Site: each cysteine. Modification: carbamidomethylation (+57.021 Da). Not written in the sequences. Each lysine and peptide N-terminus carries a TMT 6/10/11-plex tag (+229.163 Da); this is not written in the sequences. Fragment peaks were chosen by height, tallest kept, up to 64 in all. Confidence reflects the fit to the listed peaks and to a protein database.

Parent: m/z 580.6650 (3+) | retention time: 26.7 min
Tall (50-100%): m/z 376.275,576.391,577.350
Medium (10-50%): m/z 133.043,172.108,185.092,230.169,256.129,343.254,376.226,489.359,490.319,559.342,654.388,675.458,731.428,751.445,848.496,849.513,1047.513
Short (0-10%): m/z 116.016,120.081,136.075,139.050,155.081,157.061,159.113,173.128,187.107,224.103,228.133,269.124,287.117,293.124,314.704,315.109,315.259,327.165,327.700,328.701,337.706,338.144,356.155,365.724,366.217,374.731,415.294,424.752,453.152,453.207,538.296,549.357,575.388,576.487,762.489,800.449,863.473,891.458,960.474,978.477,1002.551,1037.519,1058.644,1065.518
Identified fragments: 120.081 = immonium F, 133.043 = immonium C(cam), 155.081 = int PG, 159.113 = int SV-CO, 185.092 = int SP, 187.107 = int SV, 230.169 = tag ion, 315.109 = int PGC, 315.259 = a1, 343.254 = b1, 376.275 = y1, 489.359 = y2, 490.319 = b2, 549.357 = a3, 559.342 = b3-H2O, 576.391 = y3, 577.350 = b3, 675.458 = y4, 731.428 = b5, 762.489 = y5, 849.513 = y6, 891.458 = b6, 960.474 = b7-H2O, 1037.519 = a8, 1047.513 = b8-H2O, 1065.518 = b8
Ranking: {"IFSPGCSSVSIK": 0.99}
Modified residues: only the fixed ones | Theoretical neutral mass: 1738.9693 Da | Precursor error: +2.2 ppm | Explained intensity: 68% | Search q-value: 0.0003 | Source protein: Poly [ADP-ribose] polymerase (PARP4, A0A8V0XGA9) | Position in protein: 1063-1074 | Protein's organism: Gallus gallus | Order taken from the database: P4-G5

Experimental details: Species: Gallus gallus. Recorded for this sample: strain: specific-pathogen-free chicken; material: bursa of Fabricius; fraction: 5. Digestion protease: trypsin. How were the spectra acquired? On Q Exactive Plus, using HCD.